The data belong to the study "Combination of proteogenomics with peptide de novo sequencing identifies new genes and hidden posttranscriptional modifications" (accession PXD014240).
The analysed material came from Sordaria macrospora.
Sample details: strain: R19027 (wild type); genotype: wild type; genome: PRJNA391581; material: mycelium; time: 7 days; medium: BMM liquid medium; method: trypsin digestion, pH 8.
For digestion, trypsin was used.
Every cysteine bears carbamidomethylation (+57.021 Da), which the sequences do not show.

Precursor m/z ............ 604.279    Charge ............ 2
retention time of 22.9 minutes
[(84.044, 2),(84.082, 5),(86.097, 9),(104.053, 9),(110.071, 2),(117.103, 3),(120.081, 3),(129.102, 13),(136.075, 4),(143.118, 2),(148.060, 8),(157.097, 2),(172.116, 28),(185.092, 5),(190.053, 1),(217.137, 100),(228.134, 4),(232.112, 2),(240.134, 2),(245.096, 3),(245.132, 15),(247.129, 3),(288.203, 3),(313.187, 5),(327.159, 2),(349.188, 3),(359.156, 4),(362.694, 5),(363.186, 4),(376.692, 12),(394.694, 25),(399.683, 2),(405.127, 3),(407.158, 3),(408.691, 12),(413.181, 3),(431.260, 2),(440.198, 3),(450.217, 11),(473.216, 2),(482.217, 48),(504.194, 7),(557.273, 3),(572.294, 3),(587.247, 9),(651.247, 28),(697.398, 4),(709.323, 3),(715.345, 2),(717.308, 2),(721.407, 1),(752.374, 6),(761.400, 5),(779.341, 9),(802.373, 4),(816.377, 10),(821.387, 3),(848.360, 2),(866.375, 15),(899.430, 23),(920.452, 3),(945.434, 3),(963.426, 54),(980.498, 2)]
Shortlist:
* MIPSKPM[Oxidation]CVE | 0.98
Elemental formula: C50H86N12O16S3
Theoretical neutral mass: 1206.5447 Da
Explained intensity: 68%
Cleavages seen: 7 of 9
Protein match: Elongation factor 1-alpha (TEF, Q09069)
Protein positions: 403-412
Specificity: one end was not made by the enzyme
Residues whose order the peaks leave open: M1-I2, P6-M7
Fragment annotation:
- 84.04: E-18 immonium
- 84.08: K-17 immonium
- 86.10: L/I immonium
- 104.05: M immonium
- 148.06: y1
- 157.10: int. PS-28
- 185.09: int. PS
- 217.14: a2
- 245.10: int. PM[Oxidation]
- 245.13: b2
- 247.13: y2
- 313.19: int. PSK
- 405.13: int. PM[Oxidation]C
- 407.16: y3
- 450.22: y8-64^2+
- 473.22: y8-18^2+
- 482.22: y8^2+
- 504.19: int. PM[Oxidation]CV
- 557.27: int. PSKPM[Oxidation]
- 587.25: y5-64
- 651.25: y5
- 715.35: y6-64
- 717.31: int. PSKPM[Oxidation]C
- 779.34: y6
- 802.37: y7-64
- 848.36: y7-18
- 866.38: y7
- 899.43: y8-64
- 963.43: y8